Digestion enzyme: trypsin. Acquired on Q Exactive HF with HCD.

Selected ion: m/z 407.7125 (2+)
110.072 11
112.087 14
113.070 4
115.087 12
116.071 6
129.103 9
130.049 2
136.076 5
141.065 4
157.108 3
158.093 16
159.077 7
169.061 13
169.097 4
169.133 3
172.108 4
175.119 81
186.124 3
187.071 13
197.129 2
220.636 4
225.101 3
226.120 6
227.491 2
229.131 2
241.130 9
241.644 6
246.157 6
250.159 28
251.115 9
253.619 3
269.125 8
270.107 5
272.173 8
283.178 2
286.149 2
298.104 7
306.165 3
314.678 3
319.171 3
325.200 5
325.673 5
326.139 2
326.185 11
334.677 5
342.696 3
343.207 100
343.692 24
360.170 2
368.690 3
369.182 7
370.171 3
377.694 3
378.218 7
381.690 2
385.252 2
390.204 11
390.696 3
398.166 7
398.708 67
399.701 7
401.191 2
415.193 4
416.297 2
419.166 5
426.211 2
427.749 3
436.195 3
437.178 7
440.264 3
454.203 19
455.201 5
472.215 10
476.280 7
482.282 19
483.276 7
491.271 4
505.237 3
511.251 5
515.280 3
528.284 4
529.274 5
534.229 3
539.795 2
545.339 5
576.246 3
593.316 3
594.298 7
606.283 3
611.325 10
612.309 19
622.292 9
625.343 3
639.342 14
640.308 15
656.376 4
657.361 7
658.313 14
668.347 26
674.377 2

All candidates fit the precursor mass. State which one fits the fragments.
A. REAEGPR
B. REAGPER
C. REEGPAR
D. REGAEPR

Answer: C
b and y ion matches: 6 for A, 5 for B, 9 for C and 6 for D.

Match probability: 0.98
Fragment matches: 112.09 Imm-R-17, 157.11 y1-18, 158.09 y1-17, 159.08 int. EG-28, 169.06 int. EG-18, 169.10 int. PA, 175.12 y1, 187.07 int. EG, 226.12 int. GPA, 229.13 y2-17, 246.16 y2, 269.13 b2-17, 286.15 b2, 325.20 y3-18, 326.19 y3-17, 343.21 y3, 398.17 b3-17, 398.71 precursor-18^2+, 415.19 b3, 454.20 b4-18, 472.22 b4, 529.27 y5, 612.31 a6, 622.29 b6-18, 640.31 b6, 658.31 y6